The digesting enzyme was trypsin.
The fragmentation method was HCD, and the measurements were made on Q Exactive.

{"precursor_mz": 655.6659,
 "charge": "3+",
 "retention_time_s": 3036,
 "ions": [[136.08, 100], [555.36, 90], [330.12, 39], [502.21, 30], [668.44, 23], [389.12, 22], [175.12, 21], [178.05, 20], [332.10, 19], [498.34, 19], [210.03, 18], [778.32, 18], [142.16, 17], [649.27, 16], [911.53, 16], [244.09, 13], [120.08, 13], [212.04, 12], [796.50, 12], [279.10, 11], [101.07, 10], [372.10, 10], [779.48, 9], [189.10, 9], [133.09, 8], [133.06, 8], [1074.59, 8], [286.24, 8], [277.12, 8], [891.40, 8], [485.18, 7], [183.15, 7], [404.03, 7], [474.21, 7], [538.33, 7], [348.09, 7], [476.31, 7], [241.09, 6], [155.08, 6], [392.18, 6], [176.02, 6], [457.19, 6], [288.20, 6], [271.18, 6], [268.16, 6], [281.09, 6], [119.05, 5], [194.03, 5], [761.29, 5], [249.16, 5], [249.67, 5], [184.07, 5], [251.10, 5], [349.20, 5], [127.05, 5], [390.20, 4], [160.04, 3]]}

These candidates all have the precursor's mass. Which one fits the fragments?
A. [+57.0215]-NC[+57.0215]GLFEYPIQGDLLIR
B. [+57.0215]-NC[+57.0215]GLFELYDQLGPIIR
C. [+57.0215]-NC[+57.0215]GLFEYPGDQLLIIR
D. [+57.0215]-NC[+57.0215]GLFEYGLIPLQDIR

[+57.0215]-NC[+57.0215]GLFELYDQLGPIIR, candidate B.

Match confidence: fairly confident
Marked peaks: 175.12 y1 | 288.20 y2 | 498.34 y4 | 249.67 y4^2 | 555.36 y5 | 668.44 y6 | 796.50 y7 | 911.53 y8 | 1074.59 y9 | 332.10 b2 | 389.12 b3 | 502.21 b4 | 649.27 b5 | 778.32 b6 | 891.40 b7 | 271.18 y2-NH3 | 538.33 y5-NH3 | 779.48 y7-NH3 | 372.10 b3-NH3 | 485.18 b4-NH3 | 761.29 b6-NH3 | 474.21 a4 | 155.08 internal-GP | 244.09 internal-DQ | 251.10 internal-YD-CO | 268.16 internal-LGP | 277.12 internal-FE | 279.10 internal-YD | 390.20 internal-LFE | 392.18 internal-LYD | 101.07 imm(Q) | 120.08 imm(F) | 136.08 imm(Y)